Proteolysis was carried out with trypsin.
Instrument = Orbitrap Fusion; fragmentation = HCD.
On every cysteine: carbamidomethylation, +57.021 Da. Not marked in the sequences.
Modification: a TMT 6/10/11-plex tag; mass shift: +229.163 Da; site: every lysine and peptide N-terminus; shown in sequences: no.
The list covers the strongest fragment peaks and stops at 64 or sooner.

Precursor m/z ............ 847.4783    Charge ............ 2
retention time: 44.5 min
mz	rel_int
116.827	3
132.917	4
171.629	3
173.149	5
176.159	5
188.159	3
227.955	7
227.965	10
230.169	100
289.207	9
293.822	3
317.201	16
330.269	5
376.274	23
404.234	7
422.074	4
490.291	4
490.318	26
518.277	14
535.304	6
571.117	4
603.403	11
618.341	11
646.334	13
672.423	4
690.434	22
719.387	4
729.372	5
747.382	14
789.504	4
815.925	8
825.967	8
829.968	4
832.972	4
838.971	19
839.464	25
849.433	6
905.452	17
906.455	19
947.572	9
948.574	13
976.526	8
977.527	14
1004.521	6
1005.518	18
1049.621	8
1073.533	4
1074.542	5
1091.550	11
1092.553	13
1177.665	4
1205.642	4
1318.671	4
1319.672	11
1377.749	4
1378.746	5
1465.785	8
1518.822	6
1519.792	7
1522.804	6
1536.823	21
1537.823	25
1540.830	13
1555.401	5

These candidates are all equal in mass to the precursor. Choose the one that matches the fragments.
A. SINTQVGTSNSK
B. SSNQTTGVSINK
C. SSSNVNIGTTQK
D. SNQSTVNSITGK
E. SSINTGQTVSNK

B
The counts of b and y ions that match are 4 for A, 16 for B, 5 for C, 7 for D and 6 for E.

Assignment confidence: 0.99
Ion assignments: whole tag 230.169 | y2 490.318 | y1 376.274 | y4 690.434 | b7 M+1 906.455 | prec-NH3 2+ 838.971 | b7 905.452 | b1 317.201 | b5 747.382 | b3 518.277 | b9 M+1 1092.553 | b4 646.334 | y3 603.403 | a4 618.341 | b9 1091.550 | a1 289.207 | y7 947.572 | a8 976.526 | b2 404.234 | b8 1004.521 | y11 M+1 1378.746 | b9-H2O M+1 1074.542 | b5-H2O 729.372 | a5 719.387 | y5 789.504 | b11 1318.671 | y11 1377.749 | b9-H2O 1073.533 | y4-H2O 672.423